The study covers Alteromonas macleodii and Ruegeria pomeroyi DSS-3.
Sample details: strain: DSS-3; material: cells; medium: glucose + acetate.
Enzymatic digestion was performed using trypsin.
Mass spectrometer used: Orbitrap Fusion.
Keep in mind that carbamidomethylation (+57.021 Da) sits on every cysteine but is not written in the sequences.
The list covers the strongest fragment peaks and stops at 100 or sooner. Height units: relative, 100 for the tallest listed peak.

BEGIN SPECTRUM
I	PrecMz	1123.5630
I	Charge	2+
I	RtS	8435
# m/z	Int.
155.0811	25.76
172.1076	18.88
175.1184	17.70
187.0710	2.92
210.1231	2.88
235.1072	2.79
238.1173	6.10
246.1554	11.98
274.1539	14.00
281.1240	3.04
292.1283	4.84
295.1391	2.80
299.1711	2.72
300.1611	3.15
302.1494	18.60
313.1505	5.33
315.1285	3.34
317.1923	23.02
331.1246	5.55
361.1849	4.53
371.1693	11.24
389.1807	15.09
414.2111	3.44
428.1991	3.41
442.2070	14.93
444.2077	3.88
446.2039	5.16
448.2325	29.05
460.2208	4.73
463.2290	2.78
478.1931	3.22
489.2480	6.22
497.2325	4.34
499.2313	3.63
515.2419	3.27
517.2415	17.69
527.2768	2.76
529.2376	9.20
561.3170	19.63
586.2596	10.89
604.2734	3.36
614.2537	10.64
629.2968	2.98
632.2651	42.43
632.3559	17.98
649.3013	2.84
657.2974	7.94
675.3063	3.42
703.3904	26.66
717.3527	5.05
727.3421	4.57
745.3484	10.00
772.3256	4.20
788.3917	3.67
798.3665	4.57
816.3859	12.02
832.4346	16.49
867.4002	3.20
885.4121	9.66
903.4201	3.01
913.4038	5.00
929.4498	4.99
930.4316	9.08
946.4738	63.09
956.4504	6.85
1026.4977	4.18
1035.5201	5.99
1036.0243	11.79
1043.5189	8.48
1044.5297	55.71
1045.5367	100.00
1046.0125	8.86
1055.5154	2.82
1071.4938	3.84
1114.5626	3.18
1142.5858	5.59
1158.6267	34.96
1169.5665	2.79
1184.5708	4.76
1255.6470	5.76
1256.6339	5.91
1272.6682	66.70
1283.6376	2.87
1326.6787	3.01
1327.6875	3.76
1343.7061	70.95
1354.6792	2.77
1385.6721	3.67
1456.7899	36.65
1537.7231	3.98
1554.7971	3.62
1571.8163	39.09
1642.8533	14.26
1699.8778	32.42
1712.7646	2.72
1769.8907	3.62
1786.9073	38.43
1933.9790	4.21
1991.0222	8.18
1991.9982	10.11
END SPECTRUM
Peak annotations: 175.1184 -> y1 +R | 246.1554 -> y2 +A | 317.1923 -> y3 +A | 448.2325 -> y4 +M | 561.3170 -> y5 +L | 632.3559 -> y6 +A | 703.3904 -> y7 +A | 832.4346 -> y8 +E | 946.4738 -> y9 +N | 1045.5367 -> y10 +V | 1158.6267 -> y11 +L | 1272.6682 -> y12 +N | 1343.7061 -> y13 +A | 1456.7899 -> y14 +L | 1571.8163 -> y15 +D | 1642.8533 -> y16 +A | 1699.8778 -> y17 +G | 1786.9073 -> y18 +S | 1933.9790 -> y19 +F | 1044.5297 -> y21(2+) +PG | 313.1505 -> b4 | 460.2208 -> b5 +F | 604.2734 -> b7 +SG | 675.3063 -> b8 +A | 903.4201 -> b10 +DL | 929.4498 -> y9-NH3 | 1255.6470 -> y12-NH3 | 1326.6787 -> y13-NH3 | 1554.7971 -> y15-NH3 | 1769.8907 -> y18-NH3 | 1035.5201 -> y21-H2O(2+) | 1036.0243 -> y21-NH3(2+) | 238.1173 -> b3-H2O | 295.1391 -> b4-H2O | 442.2070 -> b5-H2O | 529.2376 -> b6-H2O | 586.2596 -> b7-H2O | 657.2974 -> b8-H2O | 772.3256 -> b9-H2O | 885.4121 -> b10-H2O | 956.4504 -> b11-H2O | 1114.5626 -> parent-H2O(2+) | 155.0811 -> internal PG | 187.0710 -> internal AD | 235.1072 -> internal FS | 292.1283 -> internal GFS | 299.1711 -> internal LAN | 302.1494 -> internal PGF | 315.1285 -> internal NEA | 331.1246 -> internal SGAD | 389.1807 -> internal PGFS | 446.2039 -> internal PGFSG | 517.2415 -> internal PGFSGA | 1327.6875 -> y13-NH3 iso1
What it could be: {"GTPGFSGADLANLVNEAALMAAR": 0.99}
Mods: none | Chemical formula: C96H156N28O32S | Monoisotopic mass: 2245.1161 Da | Precursor error: -2.1 ppm | Matched intensity: 77%